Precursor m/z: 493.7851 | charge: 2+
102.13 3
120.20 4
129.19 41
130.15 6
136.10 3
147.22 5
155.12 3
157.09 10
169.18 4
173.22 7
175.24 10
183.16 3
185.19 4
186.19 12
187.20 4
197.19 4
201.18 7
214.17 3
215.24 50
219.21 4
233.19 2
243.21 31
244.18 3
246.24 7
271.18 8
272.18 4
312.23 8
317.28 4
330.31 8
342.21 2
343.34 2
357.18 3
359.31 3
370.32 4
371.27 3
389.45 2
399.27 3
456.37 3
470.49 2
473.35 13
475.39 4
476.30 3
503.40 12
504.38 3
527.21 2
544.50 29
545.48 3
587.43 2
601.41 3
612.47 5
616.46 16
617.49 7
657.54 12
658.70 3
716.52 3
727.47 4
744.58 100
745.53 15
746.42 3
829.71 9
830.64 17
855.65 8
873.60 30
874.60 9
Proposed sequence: IESLANLAR (prob. 99%)
Modifications: none
Formula: C42H75N13O14
Monoisotopic mass: 985.5556 Da
Mass error: +0.0 ppm
Matched intensity: 57%
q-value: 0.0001
Source protein: Uncharacterized protein (DR_1135, Q9RV94)
Protein positions: 120-128
Protein's organism: Deinococcus radiodurans
Explained peaks: 175.24 is y(1); 246.24 is y(2); 359.31 is y(3); 473.35 is y(4); 544.50 is y(5); 657.54 is y(6); 744.58 is y(7); 873.60 is y(8); 243.21 is b(2); 330.31 is b(3); 456.37 is y(4)-NH3; 727.47 is y(7)-NH3; 855.65 is y(8)-H2O; 312.23 is b(3)-H2O; 215.24 is a(2); 545.48 is y(5) 13C; 658.70 is y(6) 13C; 745.53 is y(7) 13C; 874.60 is y(8) 13C

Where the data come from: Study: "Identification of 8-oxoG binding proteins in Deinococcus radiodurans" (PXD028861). The sample derives from Deinococcus radiodurans R1 = ATCC 13939 = DSM 20539. Lysates were pulled down with biotinylated 8-oxoG or unmodified 24-mer RNA on streptavidin beads and eluted with high salt. The eluate was run briefly into SDS-PAGE and digested with trypsin in-gel. LC-MS/MS on Orbitrap, with Sequest HT spectral counting. Sample conditions: strain: R1 (ATCC 13939); material: whole-cell lysate; genotype: wild type; treatment: 8-oxoG-modified RNA bait; medium: TGY; time: harvested at OD600 0.8; extract: RNA affinity pull-down eluate. The protein sample was treated with trypsin for digestion. Peptides were fragmented with HCD. Fragment masses are of low resolution, good to about 0.5 m/z.